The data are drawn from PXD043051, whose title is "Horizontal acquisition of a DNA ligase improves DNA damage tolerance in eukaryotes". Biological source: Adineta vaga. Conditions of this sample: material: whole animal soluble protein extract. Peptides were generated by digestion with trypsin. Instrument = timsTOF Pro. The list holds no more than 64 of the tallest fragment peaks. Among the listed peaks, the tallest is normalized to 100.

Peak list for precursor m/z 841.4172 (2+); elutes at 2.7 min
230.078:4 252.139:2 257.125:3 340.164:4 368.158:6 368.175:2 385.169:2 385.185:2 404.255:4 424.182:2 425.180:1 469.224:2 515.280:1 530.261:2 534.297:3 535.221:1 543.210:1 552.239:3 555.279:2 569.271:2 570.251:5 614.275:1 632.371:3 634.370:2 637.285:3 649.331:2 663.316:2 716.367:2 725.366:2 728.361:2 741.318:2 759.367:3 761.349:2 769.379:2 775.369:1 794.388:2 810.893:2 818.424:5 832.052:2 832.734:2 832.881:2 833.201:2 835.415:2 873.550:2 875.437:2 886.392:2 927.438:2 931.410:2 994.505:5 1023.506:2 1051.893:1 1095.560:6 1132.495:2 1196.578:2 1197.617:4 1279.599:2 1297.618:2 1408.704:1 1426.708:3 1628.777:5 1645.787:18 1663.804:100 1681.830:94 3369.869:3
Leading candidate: QQQTTTSSSTVEKEK, 90%
Calculated monoisotopic mass: 1680.8166 Da | Precursor mass error: +1.9 ppm | Share of listed intensity explained: 40% | Bonds covered: 8 of 14 | Residues whose order the peaks leave open: S8-T10, V11-E12, K13-K15
What each peak is:
  257.13 b2
  368.16 b3-NH3
  385.19 b3
  404.26 y3
  515.28 y4-H2O
  569.27 b5-H2O
  570.25 b5-NH3
  632.37 y5
  649.33 y12 2+
  759.37 b14-H2O 2+
  775.37 b7
  931.41 b9-H2O
  994.51 y9
  1095.56 y10
  1132.50 b11-NH3
  1196.58 y11
  1408.70 y13-NH3
  1681.83 precursor